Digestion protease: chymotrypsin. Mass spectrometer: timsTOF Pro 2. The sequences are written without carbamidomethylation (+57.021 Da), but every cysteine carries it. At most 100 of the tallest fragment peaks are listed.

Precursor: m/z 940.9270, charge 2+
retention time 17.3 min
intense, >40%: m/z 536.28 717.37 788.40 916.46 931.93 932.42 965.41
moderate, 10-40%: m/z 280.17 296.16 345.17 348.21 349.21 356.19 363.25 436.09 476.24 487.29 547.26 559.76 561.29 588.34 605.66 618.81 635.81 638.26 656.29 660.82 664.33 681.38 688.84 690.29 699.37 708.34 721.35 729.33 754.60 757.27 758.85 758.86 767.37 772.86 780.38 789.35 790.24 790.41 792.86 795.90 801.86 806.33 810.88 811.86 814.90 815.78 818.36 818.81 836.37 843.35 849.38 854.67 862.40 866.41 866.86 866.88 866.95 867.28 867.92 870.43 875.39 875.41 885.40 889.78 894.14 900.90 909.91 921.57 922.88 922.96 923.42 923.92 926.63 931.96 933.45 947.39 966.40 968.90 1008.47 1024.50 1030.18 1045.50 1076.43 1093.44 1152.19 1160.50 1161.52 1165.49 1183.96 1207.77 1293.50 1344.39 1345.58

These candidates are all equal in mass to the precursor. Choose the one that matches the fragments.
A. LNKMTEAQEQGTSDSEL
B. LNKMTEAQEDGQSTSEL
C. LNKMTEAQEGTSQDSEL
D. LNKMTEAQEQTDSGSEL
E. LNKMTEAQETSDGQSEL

Choice B (LNKMTEAQEDGQSTSEL).

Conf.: secure, 99%
Peak assignments: 487.29: b4 | 588.34: b5 | 664.33: y6 | 699.37: b6-H2O | 708.34: b13-NH3²⁺ | 717.37: b6 | 721.35: y7 | 758.85: b14-NH3²⁺ | 767.37: b14²⁺ | 788.40: b7 | 801.86: b15-H2O²⁺ | 810.88: b15²⁺ | 818.36: y8-H2O | 836.37: y8 | 866.41: b16-H2O²⁺ | 866.88: b16-NH3²⁺ | 875.39: b16²⁺ | 916.46: b8 | 931.93: p-H2O²⁺ | 932.42: p-NH3²⁺ | 947.39: y9-H2O | 965.41: y9 | 966.40: y9+i | 1045.50: b9 | 1076.43: y10-NH3 | 1093.44: y10 | 1160.50: b10 | 1161.52: b10+i | 1293.50: y12 | 1345.58: b12